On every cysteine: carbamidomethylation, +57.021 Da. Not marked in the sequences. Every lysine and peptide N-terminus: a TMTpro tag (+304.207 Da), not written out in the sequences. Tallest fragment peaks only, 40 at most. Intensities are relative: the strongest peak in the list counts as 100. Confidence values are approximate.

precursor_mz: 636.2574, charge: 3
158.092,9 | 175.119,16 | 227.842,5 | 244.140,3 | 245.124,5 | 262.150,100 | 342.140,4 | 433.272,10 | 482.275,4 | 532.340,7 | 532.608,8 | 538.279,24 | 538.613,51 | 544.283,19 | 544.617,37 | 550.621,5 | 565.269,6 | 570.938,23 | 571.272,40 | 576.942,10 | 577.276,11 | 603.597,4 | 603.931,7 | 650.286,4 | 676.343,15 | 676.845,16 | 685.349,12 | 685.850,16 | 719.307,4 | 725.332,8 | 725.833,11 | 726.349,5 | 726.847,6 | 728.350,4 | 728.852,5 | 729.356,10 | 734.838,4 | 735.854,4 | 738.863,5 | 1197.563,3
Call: QVHS(ph)RS(ph)GS(ph)FDSR (confidence 0.80)
Observed mass: 1905.750 Da
Matched peaks:
158.092,9 = y1-NH3 | 175.119,16 = y1 | 227.842,5 = n/a | 244.140,3 = y2-H2O | 245.124,5 = y2-NH3 | 262.150,100 = y2 | 342.140,4 = n/a | 433.272,10 = b1 | 482.275,4 = n/a | 532.340,7 = b2 | 532.608,8 = n/a | 538.279,24 = n/a | 538.613,51 = n/a | 544.283,19 = n/a | 544.617,37 = n/a | 550.621,5 = n/a | 565.269,6 = n/a | 570.938,23 = n/a | 571.272,40 = n/a | 576.942,10 = n/a | 577.276,11 = n/a | 603.597,4 = prec-H3PO4^3 | 603.931,7 = prec-H3PO4^3 13C | 650.286,4 = y6-H3PO4 | 676.343,15 = n/a | 676.845,16 = n/a | 685.349,12 = n/a | 685.850,16 = n/a | 719.307,4 = n/a | 725.332,8 = n/a | 725.833,11 = n/a | 726.349,5 = n/a | 726.847,6 = n/a | 728.350,4 = n/a | 728.852,5 = n/a | 729.356,10 = n/a | 734.838,4 = n/a | 735.854,4 = n/a | 738.863,5 = n/a | 1197.563,3 = n/a

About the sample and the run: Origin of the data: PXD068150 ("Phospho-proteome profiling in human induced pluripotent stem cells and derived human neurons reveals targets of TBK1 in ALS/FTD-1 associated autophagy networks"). Sample source (organism): Homo sapiens. Sample conditions: method: TMTpro 18-plex, Orbitrap HCD MS2. The sample was digested using trypsin. How were the ions fragmented? By HCD.